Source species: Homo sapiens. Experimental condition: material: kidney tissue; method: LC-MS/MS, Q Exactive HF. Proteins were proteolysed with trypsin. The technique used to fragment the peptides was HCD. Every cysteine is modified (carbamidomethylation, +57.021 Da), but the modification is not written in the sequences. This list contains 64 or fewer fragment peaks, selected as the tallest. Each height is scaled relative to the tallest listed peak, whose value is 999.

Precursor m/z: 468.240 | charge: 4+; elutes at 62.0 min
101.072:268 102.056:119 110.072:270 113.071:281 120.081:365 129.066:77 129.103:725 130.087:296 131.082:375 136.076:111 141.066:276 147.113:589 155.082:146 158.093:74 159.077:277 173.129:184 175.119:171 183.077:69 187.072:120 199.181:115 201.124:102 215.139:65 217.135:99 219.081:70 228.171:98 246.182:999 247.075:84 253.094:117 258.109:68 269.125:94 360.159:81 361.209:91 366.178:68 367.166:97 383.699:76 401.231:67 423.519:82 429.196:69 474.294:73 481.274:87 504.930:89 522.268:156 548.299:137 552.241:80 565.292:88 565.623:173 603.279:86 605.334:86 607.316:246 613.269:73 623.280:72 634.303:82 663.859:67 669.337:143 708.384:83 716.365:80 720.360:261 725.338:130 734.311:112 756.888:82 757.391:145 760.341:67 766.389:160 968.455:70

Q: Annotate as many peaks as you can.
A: 147.11 is y1, 246.18 is y2, 361.21 is y3, 474.29 is y4, 605.33 is y5, 720.36 is y6, 481.27 is y8++, 607.32 is y10++, 663.86 is y11++, 756.89 is y13++, 504.93 is y13+++, 159.08 is b2, 129.10 is y1-H2O, 130.09 is y1-NH3, 228.17 is y2-H2O, 141.07 is b2-H2O, 269.13 is b3-H2O, 131.08 is a2, 129.07 is AG internal, 187.07 is GE internal, 219.08 is DM-CO internal, 247.08 is DM internal, 253.09 is HD internal, 258.11 is AGE internal, 360.16 is DML internal, 366.18 is IHD internal, 101.07 is Imm-Q, 102.06 is Imm-E, 110.07 is Imm-H, 757.39 is y13++ isotope

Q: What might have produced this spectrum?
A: GTQAGEIHDLKDMLDVK
Certainty: 0.99

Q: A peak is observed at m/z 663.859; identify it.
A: m/z 663.859 = y11++; the last 11 residues (IHDLKDMLDVK), charge 2+.

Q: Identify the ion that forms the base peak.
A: For m/z 246.182, the assignment is y2: the last 2 residues (VK), charge 1+.

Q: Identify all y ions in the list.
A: y1, y2, y3, y4, y5, y6, y8, y10, y11 and y13.